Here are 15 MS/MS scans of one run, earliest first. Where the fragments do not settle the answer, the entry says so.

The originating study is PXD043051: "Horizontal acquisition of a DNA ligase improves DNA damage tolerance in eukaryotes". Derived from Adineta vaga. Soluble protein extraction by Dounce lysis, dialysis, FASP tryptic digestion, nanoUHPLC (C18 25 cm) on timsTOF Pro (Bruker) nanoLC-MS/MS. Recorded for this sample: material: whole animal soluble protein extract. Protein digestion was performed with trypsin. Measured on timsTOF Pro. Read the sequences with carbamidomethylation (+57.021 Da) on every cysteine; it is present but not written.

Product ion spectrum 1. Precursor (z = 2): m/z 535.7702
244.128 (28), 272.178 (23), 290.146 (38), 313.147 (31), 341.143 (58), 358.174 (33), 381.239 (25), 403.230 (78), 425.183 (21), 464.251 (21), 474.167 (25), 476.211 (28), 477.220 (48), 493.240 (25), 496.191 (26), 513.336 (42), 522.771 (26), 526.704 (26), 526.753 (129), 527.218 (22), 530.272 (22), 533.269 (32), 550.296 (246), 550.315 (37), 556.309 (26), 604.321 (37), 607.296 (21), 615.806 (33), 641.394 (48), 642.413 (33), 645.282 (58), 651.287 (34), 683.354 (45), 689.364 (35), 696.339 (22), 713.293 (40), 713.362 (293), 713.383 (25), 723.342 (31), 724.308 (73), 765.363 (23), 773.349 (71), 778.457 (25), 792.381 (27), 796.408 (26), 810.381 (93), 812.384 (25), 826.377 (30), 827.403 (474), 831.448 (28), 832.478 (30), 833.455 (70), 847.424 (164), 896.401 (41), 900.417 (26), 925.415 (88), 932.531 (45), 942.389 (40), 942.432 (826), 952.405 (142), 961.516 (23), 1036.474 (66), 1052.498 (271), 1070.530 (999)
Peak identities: 290.146 (y2), 403.230 (y3), 550.296 (y4), 713.362 (y5), 827.403 (y6), 942.432 (y7), 244.128 (b2), 358.174 (b3), 533.269 (y4-NH3), 696.339 (y5-NH3), 810.381 (y6-NH3), 925.415 (y7-NH3), 341.143 (b3-NH3), 1070.530 (parent), 425.183 (internal NYF)
Putative peptide: KDNYFIDR
Chance of being right: 0.50
Not ruled out: KDNYFLDR (0.50)

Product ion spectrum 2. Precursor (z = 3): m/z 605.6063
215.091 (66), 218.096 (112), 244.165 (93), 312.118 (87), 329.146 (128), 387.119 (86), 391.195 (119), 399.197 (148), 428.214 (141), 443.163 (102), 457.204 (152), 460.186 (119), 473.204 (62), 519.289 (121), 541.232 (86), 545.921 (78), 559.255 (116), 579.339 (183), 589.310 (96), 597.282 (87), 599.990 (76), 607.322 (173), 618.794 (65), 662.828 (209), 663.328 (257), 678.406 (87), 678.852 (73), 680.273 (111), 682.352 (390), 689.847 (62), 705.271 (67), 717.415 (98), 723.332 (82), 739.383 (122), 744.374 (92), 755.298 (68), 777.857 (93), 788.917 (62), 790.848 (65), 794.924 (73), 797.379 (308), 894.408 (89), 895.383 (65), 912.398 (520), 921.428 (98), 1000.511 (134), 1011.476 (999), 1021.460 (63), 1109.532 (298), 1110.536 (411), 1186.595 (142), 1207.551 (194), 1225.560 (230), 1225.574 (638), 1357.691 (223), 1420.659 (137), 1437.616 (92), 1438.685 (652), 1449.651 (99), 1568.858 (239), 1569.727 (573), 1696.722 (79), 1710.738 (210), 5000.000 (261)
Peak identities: 391.195 (y3), 519.289 (y4), 682.352 (y5), 797.379 (y6), 399.197 (y6 2+), 912.398 (y7), 1011.476 (y8), 1110.536 (y9), 1225.574 (y10), 662.828 (y11 2+), 1438.685 (y12), 1569.727 (y13), 705.271 (b6), 894.408 (y7-H2O), 895.383 (y7-NH3), 1207.551 (y10-H2O), 218.096 (a2), 329.146 (internal NVD), 428.214 (internal NVDV), 460.186 (internal MNVD), 663.328 (y11 2+ 13C)
Putative peptide: NMMNVDVVDDYKSER
Chance of being right: 0.99

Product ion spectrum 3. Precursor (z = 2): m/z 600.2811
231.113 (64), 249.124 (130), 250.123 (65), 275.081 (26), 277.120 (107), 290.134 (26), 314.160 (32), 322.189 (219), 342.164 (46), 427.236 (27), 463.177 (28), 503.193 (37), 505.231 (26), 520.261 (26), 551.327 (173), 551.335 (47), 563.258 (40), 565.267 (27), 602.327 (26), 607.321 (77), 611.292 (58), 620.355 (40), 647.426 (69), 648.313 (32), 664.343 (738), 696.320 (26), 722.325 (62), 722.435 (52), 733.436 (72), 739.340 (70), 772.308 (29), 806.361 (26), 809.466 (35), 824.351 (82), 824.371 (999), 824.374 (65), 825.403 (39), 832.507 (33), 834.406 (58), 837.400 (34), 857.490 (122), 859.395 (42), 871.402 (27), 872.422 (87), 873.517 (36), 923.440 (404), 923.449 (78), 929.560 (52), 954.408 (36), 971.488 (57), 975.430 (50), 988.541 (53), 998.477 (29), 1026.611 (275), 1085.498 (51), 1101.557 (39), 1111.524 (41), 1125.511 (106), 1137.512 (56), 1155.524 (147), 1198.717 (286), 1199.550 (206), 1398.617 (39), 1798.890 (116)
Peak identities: 322.189 (y2), 607.321 (y5), 664.343 (y6), 824.371 (y7), 923.440 (y8), 277.120 (b2), 806.361 (y7-H2O), 249.124 (a2), 1199.550 (parent), 275.081 (internal CGG)
Putative peptide: EFVCGGLDFR
Chance of being right: 0.99

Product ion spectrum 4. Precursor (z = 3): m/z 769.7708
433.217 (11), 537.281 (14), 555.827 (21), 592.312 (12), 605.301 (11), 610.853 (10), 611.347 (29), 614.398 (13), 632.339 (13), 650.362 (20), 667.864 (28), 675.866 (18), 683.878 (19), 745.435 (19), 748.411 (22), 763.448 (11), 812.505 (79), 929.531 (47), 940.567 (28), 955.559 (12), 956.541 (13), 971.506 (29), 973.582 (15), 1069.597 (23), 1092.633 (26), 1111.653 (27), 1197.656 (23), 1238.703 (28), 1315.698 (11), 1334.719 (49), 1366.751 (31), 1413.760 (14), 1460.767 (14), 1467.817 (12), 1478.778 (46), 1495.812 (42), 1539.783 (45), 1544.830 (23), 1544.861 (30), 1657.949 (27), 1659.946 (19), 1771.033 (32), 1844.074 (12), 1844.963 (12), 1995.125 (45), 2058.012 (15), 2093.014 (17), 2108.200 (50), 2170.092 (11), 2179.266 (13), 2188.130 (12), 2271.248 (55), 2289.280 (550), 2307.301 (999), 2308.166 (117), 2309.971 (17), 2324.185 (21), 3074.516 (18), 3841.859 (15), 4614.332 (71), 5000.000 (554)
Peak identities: 1544.861 (y13), 1657.949 (y14), 1771.033 (y15), 929.531 (y16 2+), 1995.125 (y17), 2108.200 (y18), 2179.266 (y19), 537.281 (b5), 650.362 (b6), 763.448 (b7), 433.217 (b4-NH3), 745.435 (b7-H2O), 2307.301 (parent)
Putative peptide: QALHSILPVHQEQPTLLNIR
Chance of being right: 0.90

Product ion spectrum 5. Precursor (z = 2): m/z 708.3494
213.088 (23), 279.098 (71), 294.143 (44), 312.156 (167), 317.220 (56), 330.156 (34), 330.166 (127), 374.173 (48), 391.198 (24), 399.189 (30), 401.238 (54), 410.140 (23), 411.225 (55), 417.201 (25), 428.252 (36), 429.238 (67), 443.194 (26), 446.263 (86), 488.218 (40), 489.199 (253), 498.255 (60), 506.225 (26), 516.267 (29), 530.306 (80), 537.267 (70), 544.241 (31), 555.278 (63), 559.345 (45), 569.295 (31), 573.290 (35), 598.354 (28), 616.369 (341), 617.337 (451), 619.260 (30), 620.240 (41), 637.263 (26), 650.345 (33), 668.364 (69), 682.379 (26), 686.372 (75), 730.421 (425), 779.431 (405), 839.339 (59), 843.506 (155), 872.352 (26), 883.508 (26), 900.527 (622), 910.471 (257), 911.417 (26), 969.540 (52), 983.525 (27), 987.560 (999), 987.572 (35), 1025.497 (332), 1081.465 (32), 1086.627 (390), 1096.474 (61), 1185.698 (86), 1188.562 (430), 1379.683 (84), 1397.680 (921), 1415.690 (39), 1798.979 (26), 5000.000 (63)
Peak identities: 317.220 (y3), 446.263 (y4), 559.345 (y5), 616.369 (y6), 779.431 (y7), 910.471 (y8), 1025.497 (y9), 1188.562 (y10), 391.198 (b3), 506.225 (b4), 637.263 (b5), 428.252 (y4-H2O), 429.238 (y4-NH3), 598.354 (y6-H2O), 374.173 (b3-NH3), 488.218 (b4-H2O), 489.199 (b4-NH3), 619.260 (b5-H2O), 620.240 (b5-NH3), 839.339 (b7-H2O), 1081.465 (b9-H2O), 1415.690 (parent), 410.140 (internal YDM)
Putative peptide: QVYDMYGLEGLK
Chance of being right: 0.99

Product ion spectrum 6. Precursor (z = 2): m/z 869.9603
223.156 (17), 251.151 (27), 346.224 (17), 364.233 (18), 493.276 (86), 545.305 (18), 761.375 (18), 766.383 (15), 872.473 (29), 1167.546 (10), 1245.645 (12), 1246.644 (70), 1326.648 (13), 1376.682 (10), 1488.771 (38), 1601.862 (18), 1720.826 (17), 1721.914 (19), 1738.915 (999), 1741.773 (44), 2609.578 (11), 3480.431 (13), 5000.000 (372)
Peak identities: 545.305 (y4), 761.375 (y6), 1246.644 (y10), 1488.771 (y12), 1601.862 (y13), 251.151 (b2), 364.233 (b3), 493.276 (b4), 346.224 (b3-H2O), 223.156 (a2), 1738.915 (parent)
Putative peptide: HILEPFQLTDEQLR
Chance of being right: 0.90

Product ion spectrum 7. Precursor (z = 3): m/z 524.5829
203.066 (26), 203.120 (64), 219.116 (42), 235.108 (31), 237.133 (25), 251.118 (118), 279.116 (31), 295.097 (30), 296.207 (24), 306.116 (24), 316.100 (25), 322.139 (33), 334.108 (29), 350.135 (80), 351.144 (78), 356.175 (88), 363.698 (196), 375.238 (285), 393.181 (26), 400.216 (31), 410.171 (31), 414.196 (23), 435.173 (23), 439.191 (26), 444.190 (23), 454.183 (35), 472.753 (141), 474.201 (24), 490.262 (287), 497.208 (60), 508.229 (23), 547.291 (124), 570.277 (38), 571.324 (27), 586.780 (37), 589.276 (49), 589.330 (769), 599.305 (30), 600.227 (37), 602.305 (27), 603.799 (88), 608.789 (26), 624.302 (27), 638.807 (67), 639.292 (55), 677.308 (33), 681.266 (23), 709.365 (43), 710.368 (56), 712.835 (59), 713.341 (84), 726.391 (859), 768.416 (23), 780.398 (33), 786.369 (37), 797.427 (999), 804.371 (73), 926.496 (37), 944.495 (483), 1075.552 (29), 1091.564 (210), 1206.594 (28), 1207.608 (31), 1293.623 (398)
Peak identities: 375.238 (y3), 490.262 (y4), 589.330 (y5), 726.391 (y6), 363.698 (y6 2+), 797.427 (y7), 944.495 (y8), 472.753 (y8 2+), 1091.564 (y9), 1206.594 (y10), 603.799 (y10 2+), 1293.623 (y11), 712.835 (y12 2+), 279.116 (b2), 571.324 (y5-H2O), 709.365 (y6-NH3), 780.398 (y7-NH3), 638.807 (y11-NH3 2+), 251.118 (a2), 786.369 (parent 2+), 203.066 (internal SD), 237.133 (internal HV), 334.108 (internal MSD), 350.135 (internal SDF), 356.175 (internal FAH), 410.171 (internal DFF), 439.191 (internal HVDS), 713.341 (y12 2+ 13C), 1207.608 (y10 13C)
Putative peptide: FMSDFFAHVDSLR
Chance of being right: 0.99

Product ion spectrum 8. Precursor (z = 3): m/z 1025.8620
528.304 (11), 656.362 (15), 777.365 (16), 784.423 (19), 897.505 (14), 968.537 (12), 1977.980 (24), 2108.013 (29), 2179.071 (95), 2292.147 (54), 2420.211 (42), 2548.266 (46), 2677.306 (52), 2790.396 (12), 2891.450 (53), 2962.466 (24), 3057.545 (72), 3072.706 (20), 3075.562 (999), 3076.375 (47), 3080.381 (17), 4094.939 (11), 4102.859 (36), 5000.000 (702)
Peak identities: 777.365 (y13 2+), 2108.013 (y18), 2179.071 (y19), 2292.147 (y20), 2420.211 (y21), 2548.266 (y22), 2677.306 (y23), 2790.396 (y24), 2891.450 (y25), 2962.466 (y26), 528.304 (b5), 656.362 (b6), 784.423 (b7), 897.505 (b8), 968.537 (b9), 3075.562 (parent)
Putative peptide: IATLEQQLAEAQLIAEDSDRKYDEVAR
Chance of being right: 0.90

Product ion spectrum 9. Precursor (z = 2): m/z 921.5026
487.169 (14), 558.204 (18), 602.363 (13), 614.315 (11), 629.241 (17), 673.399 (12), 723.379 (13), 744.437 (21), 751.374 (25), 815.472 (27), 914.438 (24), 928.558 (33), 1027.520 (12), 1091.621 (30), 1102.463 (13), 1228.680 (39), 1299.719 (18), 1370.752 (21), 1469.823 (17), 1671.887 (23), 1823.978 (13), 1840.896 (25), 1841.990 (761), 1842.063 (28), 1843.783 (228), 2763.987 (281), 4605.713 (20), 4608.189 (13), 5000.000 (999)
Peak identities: 602.363 (y6), 673.399 (y7), 744.437 (y8), 815.472 (y9), 928.558 (y10), 1091.621 (y11), 1228.680 (y12), 1299.719 (y13), 1370.752 (y14), 1469.823 (y15), 1671.887 (y17), 614.315 (b7), 751.374 (b8), 914.438 (b9), 1027.520 (b10), 723.379 (a8), 1841.990 (parent)
Putative peptide: GISDVAAHYLAAAGISAVR
Chance of being right: 0.90

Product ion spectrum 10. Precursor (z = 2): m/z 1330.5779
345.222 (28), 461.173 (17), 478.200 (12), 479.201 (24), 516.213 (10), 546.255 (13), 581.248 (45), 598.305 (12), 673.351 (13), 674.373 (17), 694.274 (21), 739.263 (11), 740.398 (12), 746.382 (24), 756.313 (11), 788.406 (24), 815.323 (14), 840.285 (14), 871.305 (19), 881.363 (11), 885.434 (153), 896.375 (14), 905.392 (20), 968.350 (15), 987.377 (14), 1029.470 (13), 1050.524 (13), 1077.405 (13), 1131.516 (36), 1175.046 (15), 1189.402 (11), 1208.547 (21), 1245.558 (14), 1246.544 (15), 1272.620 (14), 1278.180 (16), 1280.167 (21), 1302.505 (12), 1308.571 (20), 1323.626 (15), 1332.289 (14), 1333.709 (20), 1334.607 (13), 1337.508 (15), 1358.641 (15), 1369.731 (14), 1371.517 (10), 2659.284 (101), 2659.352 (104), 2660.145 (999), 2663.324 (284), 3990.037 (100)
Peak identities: 345.222 (y3), 1245.558 (y11), 1358.641 (y12), 478.200 (b4), 756.313 (b6), 987.377 (b8), 1302.505 (b11), 461.173 (b4-NH3), 739.263 (b6-NH3), 2660.145 (parent)
Putative peptide: QDAYMFCASDLLENMPDQEGVAR
Chance of being right: 0.90

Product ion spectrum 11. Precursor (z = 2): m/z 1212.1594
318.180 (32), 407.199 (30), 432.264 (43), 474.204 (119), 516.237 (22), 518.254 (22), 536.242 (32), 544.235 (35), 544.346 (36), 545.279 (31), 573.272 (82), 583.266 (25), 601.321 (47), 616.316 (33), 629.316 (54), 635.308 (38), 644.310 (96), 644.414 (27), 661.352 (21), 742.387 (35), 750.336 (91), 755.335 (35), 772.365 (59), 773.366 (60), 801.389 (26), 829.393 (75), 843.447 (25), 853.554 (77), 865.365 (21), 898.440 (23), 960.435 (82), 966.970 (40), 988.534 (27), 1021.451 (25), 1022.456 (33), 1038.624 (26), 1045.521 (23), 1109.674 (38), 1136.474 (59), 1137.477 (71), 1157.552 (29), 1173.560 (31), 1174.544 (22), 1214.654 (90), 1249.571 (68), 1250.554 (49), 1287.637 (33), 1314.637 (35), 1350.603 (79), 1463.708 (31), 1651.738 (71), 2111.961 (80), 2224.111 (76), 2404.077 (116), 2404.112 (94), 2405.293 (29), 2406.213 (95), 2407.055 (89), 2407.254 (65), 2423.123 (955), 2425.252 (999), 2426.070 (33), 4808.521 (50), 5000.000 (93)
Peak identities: 318.180 (y3), 544.346 (y5), 853.554 (y8), 1038.624 (y10), 1109.674 (y11), 516.237 (b5), 629.316 (b6), 742.387 (b7), 843.447 (b8), 1314.637 (b12), 601.321 (a6)
Putative peptide: AELDSLLTDEQVANAPIVILGNK
Chance of being right: 0.90

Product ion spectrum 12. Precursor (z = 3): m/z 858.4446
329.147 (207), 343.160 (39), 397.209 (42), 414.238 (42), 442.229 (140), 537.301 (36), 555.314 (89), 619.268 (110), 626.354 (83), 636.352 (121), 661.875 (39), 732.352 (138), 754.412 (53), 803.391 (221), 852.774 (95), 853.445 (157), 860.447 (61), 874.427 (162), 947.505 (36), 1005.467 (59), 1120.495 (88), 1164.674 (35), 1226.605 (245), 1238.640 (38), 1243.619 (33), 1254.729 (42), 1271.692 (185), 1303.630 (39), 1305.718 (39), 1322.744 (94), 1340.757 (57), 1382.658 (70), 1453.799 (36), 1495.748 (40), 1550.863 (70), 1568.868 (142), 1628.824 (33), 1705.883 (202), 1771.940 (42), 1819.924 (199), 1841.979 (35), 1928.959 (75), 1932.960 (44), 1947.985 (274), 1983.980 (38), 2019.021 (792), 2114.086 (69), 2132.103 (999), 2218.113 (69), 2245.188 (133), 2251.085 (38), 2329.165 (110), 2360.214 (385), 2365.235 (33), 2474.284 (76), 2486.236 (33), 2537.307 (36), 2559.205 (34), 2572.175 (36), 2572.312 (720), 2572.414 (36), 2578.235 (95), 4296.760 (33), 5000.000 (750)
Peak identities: 619.268 (y5), 732.352 (y6), 803.391 (y7), 874.427 (y8), 1005.467 (y9), 1120.495 (y10), 1340.757 (b12), 1568.868 (b14), 1841.979 (b17), 1164.674 (b10-H2O), 1322.744 (b12-H2O), 661.875 (b12-H2O 2+), 1550.863 (b14-H2O), 852.774 (parent-NH3 3+)
Putative peptide: QIISLIHLYTASLDMAALDEAER
Chance of being right: 0.90

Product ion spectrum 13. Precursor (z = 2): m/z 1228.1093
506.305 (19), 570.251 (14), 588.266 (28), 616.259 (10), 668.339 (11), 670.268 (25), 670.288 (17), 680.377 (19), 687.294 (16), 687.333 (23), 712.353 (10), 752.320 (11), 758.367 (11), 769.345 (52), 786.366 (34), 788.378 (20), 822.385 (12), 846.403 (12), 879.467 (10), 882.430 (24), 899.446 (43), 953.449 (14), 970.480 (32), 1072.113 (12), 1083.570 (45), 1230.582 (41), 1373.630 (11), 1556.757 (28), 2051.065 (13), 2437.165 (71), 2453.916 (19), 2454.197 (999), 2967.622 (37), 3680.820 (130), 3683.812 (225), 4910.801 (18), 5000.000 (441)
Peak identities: 506.305 (y4), 680.377 (y6), 616.259 (b6), 687.294 (b7), 786.366 (b8), 899.446 (b9), 970.480 (b10), 1083.570 (b11), 670.268 (b7-NH3), 769.345 (b8-NH3), 882.430 (b9-NH3), 953.449 (b10-NH3), 588.266 (a6), 758.367 (a8)
Putative peptide: NIGSDEAVLAICEGFKASSALFR
Chance of being right: 0.90

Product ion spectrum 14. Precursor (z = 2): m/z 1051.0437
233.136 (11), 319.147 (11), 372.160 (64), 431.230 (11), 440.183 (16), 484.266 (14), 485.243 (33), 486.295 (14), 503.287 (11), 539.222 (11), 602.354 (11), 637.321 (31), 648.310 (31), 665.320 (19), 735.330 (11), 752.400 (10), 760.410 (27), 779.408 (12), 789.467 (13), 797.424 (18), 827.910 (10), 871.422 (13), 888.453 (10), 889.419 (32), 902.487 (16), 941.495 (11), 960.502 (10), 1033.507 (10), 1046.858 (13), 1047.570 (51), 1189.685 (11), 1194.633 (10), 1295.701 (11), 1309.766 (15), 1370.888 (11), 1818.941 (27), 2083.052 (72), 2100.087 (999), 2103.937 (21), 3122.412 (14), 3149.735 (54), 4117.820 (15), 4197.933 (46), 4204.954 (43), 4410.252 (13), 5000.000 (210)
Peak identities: 637.321 (y5), 1047.570 (y9), 1194.633 (y10), 1295.701 (y11), 372.160 (b3), 485.243 (b4), 648.310 (b5), 735.330 (b6), 889.419 (b8-H2O)
Putative peptide: (-17.03)-QIM(+15.99)LYSATFPLTVDDFIK
Chance of being right: 0.90

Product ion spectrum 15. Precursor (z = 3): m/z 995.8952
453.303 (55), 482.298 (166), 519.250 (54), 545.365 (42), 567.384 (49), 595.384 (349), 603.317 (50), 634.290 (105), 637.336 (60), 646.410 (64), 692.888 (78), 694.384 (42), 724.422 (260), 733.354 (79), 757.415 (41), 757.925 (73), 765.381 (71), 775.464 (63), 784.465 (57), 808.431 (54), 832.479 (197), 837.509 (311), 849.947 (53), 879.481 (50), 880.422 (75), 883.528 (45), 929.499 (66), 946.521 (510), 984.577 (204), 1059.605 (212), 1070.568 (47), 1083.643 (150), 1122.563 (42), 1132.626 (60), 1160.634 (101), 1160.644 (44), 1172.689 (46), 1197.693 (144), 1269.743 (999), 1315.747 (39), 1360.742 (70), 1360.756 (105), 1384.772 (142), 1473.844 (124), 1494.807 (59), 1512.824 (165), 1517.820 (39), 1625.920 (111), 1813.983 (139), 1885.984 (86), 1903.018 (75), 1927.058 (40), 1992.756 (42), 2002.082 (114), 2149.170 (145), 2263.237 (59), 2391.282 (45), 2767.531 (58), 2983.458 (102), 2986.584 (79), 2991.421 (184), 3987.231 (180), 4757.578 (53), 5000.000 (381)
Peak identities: 545.365 (y5), 646.410 (y6), 775.464 (y7), 832.479 (y8), 946.521 (y9), 1059.605 (y10), 1172.689 (y11), 1269.743 (y12), 1384.772 (y13), 692.888 (y13 2+), 1512.824 (y14), 1625.920 (y15), 1903.018 (y17), 2002.082 (y18), 2149.170 (y19), 2391.282 (y21), 482.298 (b5), 595.384 (b6), 724.422 (b7), 837.509 (b8), 984.577 (b9), 1083.643 (b10), 1197.693 (b11), 1360.756 (b12), 1473.844 (b13), 1813.983 (b16), 1927.058 (b17), 929.499 (y9-NH3), 1494.807 (y14-H2O), 1885.984 (y17-NH3), 2767.531 (y25-H2O), 567.384 (a6)
Putative peptide: LSPLAIELFVNYIQDPLINGETTAIIK
Chance of being right: 0.99